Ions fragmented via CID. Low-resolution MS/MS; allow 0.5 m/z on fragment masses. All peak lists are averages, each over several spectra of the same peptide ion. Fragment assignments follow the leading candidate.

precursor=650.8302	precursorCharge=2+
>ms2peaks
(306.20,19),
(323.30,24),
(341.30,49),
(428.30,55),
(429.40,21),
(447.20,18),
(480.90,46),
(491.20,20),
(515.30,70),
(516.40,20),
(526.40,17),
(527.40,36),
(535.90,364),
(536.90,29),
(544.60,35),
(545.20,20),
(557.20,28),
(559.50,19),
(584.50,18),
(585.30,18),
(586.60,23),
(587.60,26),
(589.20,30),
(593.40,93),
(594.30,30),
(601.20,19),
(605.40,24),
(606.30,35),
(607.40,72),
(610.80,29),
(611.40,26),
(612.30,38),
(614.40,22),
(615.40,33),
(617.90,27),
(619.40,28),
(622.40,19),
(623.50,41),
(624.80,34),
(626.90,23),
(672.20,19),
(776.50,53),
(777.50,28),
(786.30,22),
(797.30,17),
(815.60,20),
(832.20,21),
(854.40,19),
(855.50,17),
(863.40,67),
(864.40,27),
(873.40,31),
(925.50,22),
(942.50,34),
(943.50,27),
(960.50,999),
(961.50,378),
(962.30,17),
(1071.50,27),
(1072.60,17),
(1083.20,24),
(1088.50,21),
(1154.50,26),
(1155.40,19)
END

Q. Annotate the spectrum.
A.
428.30,y(4)
515.30,y(5) +S
776.50,y(7) +FN
863.40,y(8) +S
960.50,y(9) +P
480.90,y(9)^2+
1088.50,y(10) +Q
593.40,y(11)^2+ +P
341.30,b(3) +DPQ
786.30,b(7)
873.40,b(8) +S
1154.50,b(11) +PIA
611.40,y(6)-H2O
612.30,y(6)-NH3
1071.50,y(10)-NH3
535.90,y(10)-H2O^2+
429.40,y(4) isotope
516.40,y(5) isotope
777.50,y(7) isotope
864.40,y(8) isotope
961.50,y(9) isotope
1072.60,y(10)-NH3 isotope
1155.40,b(11) isotope

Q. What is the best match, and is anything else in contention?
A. {"DPQPSFNSPIAK": "99%"}